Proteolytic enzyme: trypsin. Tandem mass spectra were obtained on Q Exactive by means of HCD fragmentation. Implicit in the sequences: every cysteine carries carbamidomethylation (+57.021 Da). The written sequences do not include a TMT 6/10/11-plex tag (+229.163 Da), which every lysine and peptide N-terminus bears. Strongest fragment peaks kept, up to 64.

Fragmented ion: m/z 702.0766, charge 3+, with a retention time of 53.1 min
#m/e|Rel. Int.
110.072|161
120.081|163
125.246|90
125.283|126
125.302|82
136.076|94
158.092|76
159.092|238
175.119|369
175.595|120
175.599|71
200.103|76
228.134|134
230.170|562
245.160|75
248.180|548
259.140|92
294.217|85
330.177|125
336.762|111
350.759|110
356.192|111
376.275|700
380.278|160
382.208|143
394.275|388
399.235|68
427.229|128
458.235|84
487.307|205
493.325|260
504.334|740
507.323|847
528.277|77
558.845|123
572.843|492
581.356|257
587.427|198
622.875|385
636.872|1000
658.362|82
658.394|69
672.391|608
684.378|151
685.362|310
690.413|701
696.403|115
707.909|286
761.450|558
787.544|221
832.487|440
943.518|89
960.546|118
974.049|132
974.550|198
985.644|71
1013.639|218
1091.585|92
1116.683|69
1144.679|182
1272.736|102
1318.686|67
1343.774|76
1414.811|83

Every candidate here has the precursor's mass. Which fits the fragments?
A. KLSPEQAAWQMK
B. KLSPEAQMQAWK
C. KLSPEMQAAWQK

KLSPEMQAAWQK (C). Number of matched b and y ions: 9 for A, 12 for B and 22 for C.

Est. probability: 99%
Peak labels: y1+ (376.275), y2+ (504.334), y3+ (690.413), y4+ (761.450), y5+ (832.487), y6+ (960.546), y7+ (1091.585), b1+ (587.427), b1++ (294.217), b2++ (350.759), b3+ (787.544), b3++ (394.275), b5+ (1013.639), b5++ (507.323), b6+ (1144.679), b6++ (572.843), b7+ (1272.736), b7++ (636.872), b8+ (1343.774), b8++ (672.391), b9+ (1414.811), b9++ (707.909), y2-NH3+ (487.307), y6-NH3+ (943.518), a5+ (985.644), a6+ (1116.683), prec-NH3+++ (696.403), internal QA (200.103), immonium W (159.092), intact tag (230.170)